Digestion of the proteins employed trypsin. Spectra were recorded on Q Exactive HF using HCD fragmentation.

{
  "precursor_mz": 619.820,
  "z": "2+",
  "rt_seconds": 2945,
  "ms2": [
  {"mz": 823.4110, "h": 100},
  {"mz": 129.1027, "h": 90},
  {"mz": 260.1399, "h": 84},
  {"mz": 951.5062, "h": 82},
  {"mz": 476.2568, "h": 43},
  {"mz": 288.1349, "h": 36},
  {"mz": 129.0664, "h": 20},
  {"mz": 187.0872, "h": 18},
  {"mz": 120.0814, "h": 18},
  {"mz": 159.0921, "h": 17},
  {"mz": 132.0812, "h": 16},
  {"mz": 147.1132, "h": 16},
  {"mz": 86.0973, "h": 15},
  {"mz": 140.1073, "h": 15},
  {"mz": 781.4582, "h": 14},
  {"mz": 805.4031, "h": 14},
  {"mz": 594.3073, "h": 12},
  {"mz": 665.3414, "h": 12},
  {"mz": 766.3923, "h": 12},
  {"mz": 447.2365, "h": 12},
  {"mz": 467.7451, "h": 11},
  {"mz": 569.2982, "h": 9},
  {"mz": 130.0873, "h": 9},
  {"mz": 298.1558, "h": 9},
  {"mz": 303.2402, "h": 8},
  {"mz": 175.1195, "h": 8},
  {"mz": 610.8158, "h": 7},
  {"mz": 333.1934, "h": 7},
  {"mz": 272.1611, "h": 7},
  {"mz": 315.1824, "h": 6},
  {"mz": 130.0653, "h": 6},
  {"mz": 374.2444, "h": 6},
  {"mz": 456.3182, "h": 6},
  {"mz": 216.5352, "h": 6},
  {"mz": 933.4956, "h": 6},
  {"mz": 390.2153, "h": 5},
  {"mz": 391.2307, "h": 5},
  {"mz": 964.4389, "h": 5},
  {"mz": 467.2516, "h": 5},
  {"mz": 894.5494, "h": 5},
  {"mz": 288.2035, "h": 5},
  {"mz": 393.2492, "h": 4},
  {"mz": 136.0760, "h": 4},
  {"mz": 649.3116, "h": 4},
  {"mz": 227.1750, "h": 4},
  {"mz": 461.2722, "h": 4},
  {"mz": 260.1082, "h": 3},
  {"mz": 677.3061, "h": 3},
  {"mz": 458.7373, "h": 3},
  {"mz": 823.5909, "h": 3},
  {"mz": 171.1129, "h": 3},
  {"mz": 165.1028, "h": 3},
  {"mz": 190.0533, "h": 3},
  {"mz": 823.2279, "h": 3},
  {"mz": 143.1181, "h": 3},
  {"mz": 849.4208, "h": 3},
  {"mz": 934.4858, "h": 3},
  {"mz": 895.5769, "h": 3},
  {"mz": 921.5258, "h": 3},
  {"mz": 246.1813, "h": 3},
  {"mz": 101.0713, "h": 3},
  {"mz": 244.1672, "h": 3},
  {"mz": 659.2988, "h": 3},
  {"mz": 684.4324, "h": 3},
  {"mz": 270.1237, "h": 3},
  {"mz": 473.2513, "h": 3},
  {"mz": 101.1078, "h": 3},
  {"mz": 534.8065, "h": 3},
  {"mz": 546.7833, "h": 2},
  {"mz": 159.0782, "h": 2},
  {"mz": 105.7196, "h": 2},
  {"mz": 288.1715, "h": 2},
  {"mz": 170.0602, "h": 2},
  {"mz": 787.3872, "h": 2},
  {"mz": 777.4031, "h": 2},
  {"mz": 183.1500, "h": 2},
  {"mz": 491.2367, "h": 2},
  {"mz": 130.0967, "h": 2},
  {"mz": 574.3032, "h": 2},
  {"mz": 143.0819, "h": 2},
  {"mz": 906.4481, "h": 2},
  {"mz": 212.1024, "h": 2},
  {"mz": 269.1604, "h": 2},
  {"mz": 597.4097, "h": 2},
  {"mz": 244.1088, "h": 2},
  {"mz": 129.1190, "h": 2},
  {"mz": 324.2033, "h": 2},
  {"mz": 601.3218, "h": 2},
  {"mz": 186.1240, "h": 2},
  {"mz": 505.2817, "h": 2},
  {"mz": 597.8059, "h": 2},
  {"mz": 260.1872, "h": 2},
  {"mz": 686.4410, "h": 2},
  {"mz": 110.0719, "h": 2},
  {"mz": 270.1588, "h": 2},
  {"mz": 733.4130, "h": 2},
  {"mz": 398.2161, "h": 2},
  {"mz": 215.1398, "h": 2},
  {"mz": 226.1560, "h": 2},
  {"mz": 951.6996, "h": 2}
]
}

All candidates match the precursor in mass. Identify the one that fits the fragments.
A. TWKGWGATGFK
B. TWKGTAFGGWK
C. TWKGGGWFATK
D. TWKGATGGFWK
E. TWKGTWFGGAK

TWKGTAFGGWK, option B.

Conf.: very high, 99%
Ion assignments:
147.1132: y1
333.1934: y2
390.2153: y3
447.2365: y4
594.3073: y5
665.3414: y6
766.3923: y7
823.4110: y8
951.5062: y9
476.2568: y9++
569.2982: y10++
288.1349: b2
473.2513: b4
574.3032: b5
849.4208: b8
906.4481: b9
129.1027: y1-H2O
130.0873: y1-NH3
315.1824: y2-H2O
805.4031: y8-H2O
933.4956: y9-H2O
934.4858: y9-NH3
467.2516: y9-H2O++
467.7451: y9-NH3++
270.1237: b2-H2O
398.2161: b3-H2O
260.1399: a2
610.8158: p-H2O++
159.0782: int(GT)
186.1240: int(KG)
244.1088: int(GW)
101.1078: imm(K)
120.0814: imm(F)
159.0921: imm(W)